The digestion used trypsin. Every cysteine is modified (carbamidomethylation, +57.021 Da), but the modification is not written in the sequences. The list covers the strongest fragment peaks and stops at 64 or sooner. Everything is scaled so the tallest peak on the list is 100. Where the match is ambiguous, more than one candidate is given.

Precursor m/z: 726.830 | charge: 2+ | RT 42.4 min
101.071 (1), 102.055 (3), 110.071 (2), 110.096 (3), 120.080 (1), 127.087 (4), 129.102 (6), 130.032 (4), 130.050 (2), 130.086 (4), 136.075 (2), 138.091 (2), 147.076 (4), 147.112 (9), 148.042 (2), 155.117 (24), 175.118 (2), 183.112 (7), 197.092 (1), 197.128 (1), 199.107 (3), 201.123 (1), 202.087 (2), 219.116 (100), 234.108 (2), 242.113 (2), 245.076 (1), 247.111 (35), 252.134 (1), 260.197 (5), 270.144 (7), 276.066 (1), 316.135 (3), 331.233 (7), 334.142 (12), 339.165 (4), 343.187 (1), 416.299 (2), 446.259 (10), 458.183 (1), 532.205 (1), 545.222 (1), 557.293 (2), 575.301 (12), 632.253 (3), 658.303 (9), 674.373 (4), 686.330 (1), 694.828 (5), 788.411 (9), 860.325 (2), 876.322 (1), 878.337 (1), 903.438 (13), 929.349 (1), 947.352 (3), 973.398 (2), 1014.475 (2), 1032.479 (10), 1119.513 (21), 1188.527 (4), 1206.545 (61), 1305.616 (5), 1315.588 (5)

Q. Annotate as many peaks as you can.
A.
y1 +K: 147.112
y2 +L: 260.197
y3 +A: 331.233
y4 +D: 446.259
y5 +E: 575.301
y6 +V: 674.373
y7 +N: 788.411
y8 +D: 903.438
y9 +E: 1032.479
y10 +S: 1119.513
y11 +S: 1206.545
y12 +V: 1305.616
b2 +M[Oxidation]V: 247.111
b3 +S: 334.142
y1-H2O: 129.102
y1-NH3: 130.086
y5-H2O: 557.293
y9-H2O: 1014.475
y11-H2O: 1188.527
b2-CH4SO: 183.112
b3-CH4SO: 270.144
b3-H2O: 316.135
b5-H2O: 532.205
a2: 219.116
precursor-CH4SO^2+: 694.828
ED internal: 245.076
EDNV internal: 458.183
imm E: 102.055

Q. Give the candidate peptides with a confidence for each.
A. M[Oxidation]VSSEDNVEDALK
Chance of being right: 99%

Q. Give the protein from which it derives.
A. Double zinc ribbon and ankyrin repeat-containing protein 1 (Dzank1, Q8C008, Mus musculus), residues 109 to 121.